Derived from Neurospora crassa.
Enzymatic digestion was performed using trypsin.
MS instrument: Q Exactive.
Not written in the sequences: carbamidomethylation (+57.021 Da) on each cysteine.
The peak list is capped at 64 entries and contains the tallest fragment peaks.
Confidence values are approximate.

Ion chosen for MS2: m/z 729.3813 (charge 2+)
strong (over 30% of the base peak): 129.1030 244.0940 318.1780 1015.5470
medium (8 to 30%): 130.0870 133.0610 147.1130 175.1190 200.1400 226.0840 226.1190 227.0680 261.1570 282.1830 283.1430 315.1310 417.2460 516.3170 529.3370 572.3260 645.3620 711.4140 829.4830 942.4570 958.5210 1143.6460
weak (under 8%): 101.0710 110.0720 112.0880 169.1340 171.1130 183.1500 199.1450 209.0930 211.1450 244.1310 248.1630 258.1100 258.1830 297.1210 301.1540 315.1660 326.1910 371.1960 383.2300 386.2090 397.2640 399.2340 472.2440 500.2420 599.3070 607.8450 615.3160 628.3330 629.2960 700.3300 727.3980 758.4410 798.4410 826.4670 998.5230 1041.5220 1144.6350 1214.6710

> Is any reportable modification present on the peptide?
Modifications to report: none.

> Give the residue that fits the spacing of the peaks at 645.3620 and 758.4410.
The distance between the peaks is 113.0790, which fits the residue mass of leucine or isoleucine (L/I), 113.0841.

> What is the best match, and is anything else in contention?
{"DQAKGEAIEVVGNK": "almost certain"}

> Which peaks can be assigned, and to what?
101.0710	immonium Q
129.1030	y(1)-H2O
130.0870	y(1)-NH3
147.1130	y(1)
199.1450	internal-VV
200.1400	internal-AK
226.0840	b(2)-H2O
227.0680	b(2)-NH3
244.0940	b(2)
244.1310	y(2)-NH3
258.1100	internal-GEA
261.1570	y(2)
297.1210	b(3)-H2O
301.1540	y(3)-NH3
315.1310	b(3)
315.1660	internal-KGE
318.1780	y(3)
371.1960	internal-GEAI
399.2340	y(4)-H2O
417.2460	y(4)
500.2420	b(5)
516.3170	y(5)
572.3260	y(11)^2
599.3070	b(12)^2
607.8450	y(12)^2
628.3330	y(6)-NH3
629.2960	b(6)
645.3620	y(6)
700.3300	b(7)
758.4410	y(7)
829.4830	y(8)
942.4570	b(9)
958.5210	y(9)
998.5230	y(10)-NH3
1015.5470	y(10)
1041.5220	b(10)
1143.6460	y(11)
1214.6710	y(12)

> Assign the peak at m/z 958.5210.
The peak at m/z 958.5210 is assigned to y(9), which represents the last 9 residues (EAIEVVGNK), charge 1+.

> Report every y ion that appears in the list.
y1, y2, y3, y4, y5, y6, y7, y8, y9, y10, y11 and y12.

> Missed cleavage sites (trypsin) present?
Yes, 1; the enzyme did not cut after K4.

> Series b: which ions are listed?
b2, b3, b5, b6, b7, b9, b10 and b12.